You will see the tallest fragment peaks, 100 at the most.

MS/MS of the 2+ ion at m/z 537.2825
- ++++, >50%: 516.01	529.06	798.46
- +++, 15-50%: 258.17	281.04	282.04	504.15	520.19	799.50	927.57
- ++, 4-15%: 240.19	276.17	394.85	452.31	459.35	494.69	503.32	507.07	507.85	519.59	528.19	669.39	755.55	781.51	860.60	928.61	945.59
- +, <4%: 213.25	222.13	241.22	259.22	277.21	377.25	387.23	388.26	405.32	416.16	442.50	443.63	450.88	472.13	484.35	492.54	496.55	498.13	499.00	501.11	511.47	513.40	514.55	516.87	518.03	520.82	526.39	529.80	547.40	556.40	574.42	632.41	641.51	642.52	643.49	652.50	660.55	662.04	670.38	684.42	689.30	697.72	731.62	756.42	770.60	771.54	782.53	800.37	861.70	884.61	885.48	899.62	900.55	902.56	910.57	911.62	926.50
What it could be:
1. (+43.01)-LERNLEEK | very likely, 90%
Elemental formula: C44H76N14O17
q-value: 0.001
Order taken from the database: N4-L5
Ion assignments: 798.46 b6; 927.57 b7; 799.50 b6 13C; 258.17 a2 or y2-18; 528.19 prec-18^2; 276.17 y2; 928.61 b7 13C; 669.39 b5; 394.85 y6^2; 781.51 b6-17; 459.35 y7^2; 910.57 b7-17; 387.23 y3-18; 782.53 b6-17 13C; 632.41 y5; 388.26 y3-18 13C; 911.62 b7-17 13C; 670.38 b5 13C

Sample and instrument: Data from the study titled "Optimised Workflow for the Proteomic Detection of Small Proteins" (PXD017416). The sample under study is from Bacillus subtilis subsp. subtilis str. 168. Recorded for this sample: strain: 168 trp+; material: cells; extract: Lys-C digest; method: LTQ Orbitrap Elite, CID. Fragmented by CID. Low-resolution MS/MS; allow 0.5 m/z on fragment masses.